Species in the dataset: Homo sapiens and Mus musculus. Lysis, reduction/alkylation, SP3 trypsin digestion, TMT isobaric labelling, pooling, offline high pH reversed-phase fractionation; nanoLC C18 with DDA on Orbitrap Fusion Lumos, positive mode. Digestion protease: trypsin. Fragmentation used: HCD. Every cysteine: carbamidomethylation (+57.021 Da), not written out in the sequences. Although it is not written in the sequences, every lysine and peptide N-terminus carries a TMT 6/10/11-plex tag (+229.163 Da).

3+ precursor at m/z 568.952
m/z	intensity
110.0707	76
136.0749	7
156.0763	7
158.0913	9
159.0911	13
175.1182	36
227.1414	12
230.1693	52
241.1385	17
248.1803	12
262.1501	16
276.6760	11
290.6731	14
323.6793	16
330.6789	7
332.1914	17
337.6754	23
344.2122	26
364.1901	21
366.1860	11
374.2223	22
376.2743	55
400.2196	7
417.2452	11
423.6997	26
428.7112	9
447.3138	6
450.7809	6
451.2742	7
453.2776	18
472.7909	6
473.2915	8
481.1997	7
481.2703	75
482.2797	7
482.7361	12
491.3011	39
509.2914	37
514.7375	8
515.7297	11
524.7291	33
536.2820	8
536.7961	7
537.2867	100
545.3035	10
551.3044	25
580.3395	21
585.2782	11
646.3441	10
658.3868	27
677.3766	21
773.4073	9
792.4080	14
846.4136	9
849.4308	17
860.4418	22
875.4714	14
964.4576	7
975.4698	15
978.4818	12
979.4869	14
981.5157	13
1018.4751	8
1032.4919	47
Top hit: NHVM[Oxidation]EGDWDK
ID confidence: 0.99
Alternative assignments: -
Chemical formula: C68[13C]8H115N17[15N]2O23S | Intensity explained: 41% | Observed mass: 1703.834 Da
Peak labels: 110.07 imm H, 481.27 b2, 376.27 y1, 230.17 tag ion, 491.30 y2, 344.21 b1, 364.19 b4^2, 677.38 y3, 580.34 b3, 453.28 a2, 241.14 b2^2, 849.43 y5, 290.67 b3^2, 792.41 y4, 159.09 imm W, 428.71 b5^2, 473.29 y2-18, 514.74 b7^2, 330.68 y3-17^2